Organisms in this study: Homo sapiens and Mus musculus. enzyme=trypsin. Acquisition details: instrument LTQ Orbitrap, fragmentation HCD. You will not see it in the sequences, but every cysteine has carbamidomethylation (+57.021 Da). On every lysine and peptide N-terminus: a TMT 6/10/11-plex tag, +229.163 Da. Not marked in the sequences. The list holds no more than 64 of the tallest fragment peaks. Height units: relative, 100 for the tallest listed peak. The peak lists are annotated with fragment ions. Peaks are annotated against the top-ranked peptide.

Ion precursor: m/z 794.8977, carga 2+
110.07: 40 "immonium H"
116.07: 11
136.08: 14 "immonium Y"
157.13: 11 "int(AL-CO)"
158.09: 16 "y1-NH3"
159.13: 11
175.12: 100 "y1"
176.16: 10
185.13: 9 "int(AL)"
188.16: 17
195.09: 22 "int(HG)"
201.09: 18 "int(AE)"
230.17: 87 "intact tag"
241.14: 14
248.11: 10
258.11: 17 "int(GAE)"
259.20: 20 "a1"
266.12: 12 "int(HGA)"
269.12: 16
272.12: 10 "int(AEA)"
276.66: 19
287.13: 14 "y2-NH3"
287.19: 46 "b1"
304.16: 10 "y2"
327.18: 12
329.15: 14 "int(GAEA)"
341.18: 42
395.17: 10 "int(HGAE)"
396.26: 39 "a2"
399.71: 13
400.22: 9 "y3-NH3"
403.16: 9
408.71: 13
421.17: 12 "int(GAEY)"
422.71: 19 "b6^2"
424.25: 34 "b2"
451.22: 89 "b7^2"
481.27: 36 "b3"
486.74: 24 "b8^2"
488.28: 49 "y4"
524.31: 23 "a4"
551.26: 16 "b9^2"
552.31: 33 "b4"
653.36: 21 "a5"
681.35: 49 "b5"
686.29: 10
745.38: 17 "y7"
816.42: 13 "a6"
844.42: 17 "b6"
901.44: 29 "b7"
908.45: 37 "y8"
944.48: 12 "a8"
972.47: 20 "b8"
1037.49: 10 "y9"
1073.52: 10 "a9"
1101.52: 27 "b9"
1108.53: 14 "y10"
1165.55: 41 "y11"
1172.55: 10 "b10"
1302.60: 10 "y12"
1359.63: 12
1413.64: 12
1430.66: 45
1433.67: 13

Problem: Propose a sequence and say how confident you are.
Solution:
1. GHGAEYGAEALER [high, 99%]